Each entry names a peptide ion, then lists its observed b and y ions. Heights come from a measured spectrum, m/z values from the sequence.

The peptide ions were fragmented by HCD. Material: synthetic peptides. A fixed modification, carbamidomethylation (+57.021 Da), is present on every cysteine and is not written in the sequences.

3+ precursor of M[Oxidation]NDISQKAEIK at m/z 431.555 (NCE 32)
147.11	83	y1+
260.20	100	y2+
262.09	12	b2+
294.69	7	y5++
377.11	30	b3+
389.24	17	y3+
402.23	71	y7++
458.78	18	y8++
460.28	93	y4+
516.29	20	y9++
573.31	14	y10++
588.37	47	y5+
716.43	14	y6+
803.46	63	y7+

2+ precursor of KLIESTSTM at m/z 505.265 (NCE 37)
150.06	100	y1+
242.19	7	b2+
251.11	39	y2+
355.27	12	b3+
484.31	14	b4+
571.34	7	b5+
672.39	8	b6+
759.42	9	b7+

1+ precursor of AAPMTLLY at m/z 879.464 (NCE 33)
182.08	7	y1+
240.13	53	b3+
295.17	63	y2+
371.17	13	b4+
408.25	7	y3+
472.22	70	b5+
509.30	12	y4+
585.31	100	b6+
698.39	25	b7+
737.39	58	y6+

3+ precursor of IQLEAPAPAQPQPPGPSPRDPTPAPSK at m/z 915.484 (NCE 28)
242.15	67	b2+
331.20	16	y3+
355.23	17	b3+
484.28	13	b4+
499.29	12	y5+
555.31	12	b5+
652.37	1	b6+
697.39	29	y7+
702.37	2	y14++
723.40	4	b7+
750.89	34	y15++
863.45	27	y17++
927.48	2	y18++
963.00	1	y19++
1011.52	46	y20++
1019.55	2	b10+
1047.04	7	y21++
1065.57	3	y10+
1095.57	100	y22++
1131.09	24	y23++
1195.61	10	y24++
1244.66	2	b12+
1249.65	2	y12+
1252.15	13	y25++
1306.68	3	y13+
1403.73	5	y14+
1500.78	22	y15+
1725.89	12	y17+

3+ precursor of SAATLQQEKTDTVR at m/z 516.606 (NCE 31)
159.08	48	b2+
175.12	10	y1+
230.11	11	b3+
331.16	3	b4+
375.24	11	y3+
488.76	4	y8++
490.26	5	y4+
552.79	17	y9++
591.31	16	y5+
609.33	39	y10++
659.85	59	y11++
687.35	6	b13++
695.37	100	y12++
719.40	11	y6+
730.89	8	y13++
848.45	12	y7+
976.51	15	y8+
1104.56	6	y9+

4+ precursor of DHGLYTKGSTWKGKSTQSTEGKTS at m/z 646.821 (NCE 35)
106.05	19	y1+
207.10	29	y2+
212.10	3	b4++
253.09	100	b2+
310.11	28	b3+
335.19	3	y3+
355.17	3	y7++
392.21	8	y4+
423.20	20	b4+
436.72	3	b8++
480.23	3	b9++
513.24	4	y10++
521.26	11	y5+
577.29	3	y11++
583.30	3	b16+++
586.26	12	b5+
605.80	7	y12++
622.30	9	y6+
625.98	7	b17+++
633.33	7	y18+++
669.85	5	y13++
687.31	8	b6+
709.34	13	y7+
716.35	4	b13++
721.36	5	y20+++
731.69	4	b20+++
750.70	4	b21+++
762.89	4	y14++
778.06	9	y22+++
793.40	8	b22+++
813.41	4	y15++
837.39	3	y8+
856.93	4	y16++
885.44	5	y17++
938.47	4	b17++
1000.01	4	y19++

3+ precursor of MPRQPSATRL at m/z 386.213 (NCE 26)
257.13	1	b4++
322.69	2	y6++
389.25	2	y3+
460.29	8	y4+
464.77	6	y8++
513.30	100	y9++
547.32	5	y5+
644.37	3	y6+
772.43	2	y7+

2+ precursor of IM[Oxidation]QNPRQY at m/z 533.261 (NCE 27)
182.08	4	y1+
261.13	41	b2+
310.14	4	y2+
378.69	3	b6++
389.19	9	b3+
403.20	2	y6++
442.72	14	b7++
466.24	4	y3+
476.72	36	y7++
503.23	11	b4+
563.29	50	y4+
677.34	32	y5+
756.38	9	b6+
805.40	100	y6+
884.44	4	b7+
952.43	19	y7+

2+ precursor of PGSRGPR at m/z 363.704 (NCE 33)
155.08	46	b2+
175.12	100	y1+
228.12	4	b5++
242.11	8	b3+
243.15	4	y4++
272.17	15	y2+
286.67	15	y5++
315.18	31	y6++
329.19	62	y3+
398.21	19	b4+
455.24	12	b5+
552.29	23	b6+
572.33	4	y5+
629.35	19	y6+

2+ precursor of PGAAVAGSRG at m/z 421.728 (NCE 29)
155.08	54	b2+
226.12	70	b3+
273.65	1	y6++
297.16	67	b4+
319.17	2	y3+
376.19	33	y4+
384.21	2	b9++
396.22	16	b5+
447.23	99	y5+
467.26	5	b6+
546.30	65	y6+
617.34	50	y7+
688.37	42	y8+
745.40	100	y9+

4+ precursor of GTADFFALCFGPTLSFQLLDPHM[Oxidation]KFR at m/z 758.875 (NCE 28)
159.08	18	b2+
175.12	9	y1+
345.14	16	b4+
416.22	54	y6++
450.28	6	y3+
473.73	6	y7++
492.21	23	b5+
586.82	6	y9++
615.99	36	y15+++
639.28	13	b6+
650.85	6	y10++
710.31	18	b7+
724.38	23	y11++
734.38	11	y5+
737.37	17	y18+++
767.90	51	y12++
823.40	18	b8+
824.44	36	y13++
831.43	63	y6+
874.96	20	y14++
923.49	86	y15++
946.46	17	y7+
952.00	100	y16++
983.43	9	b9+
1025.53	59	y17++
1059.54	11	y8+
1105.55	22	y18++
1162.09	12	y19++
1172.62	6	y9+
1197.61	5	y20++
1447.75	7	y11+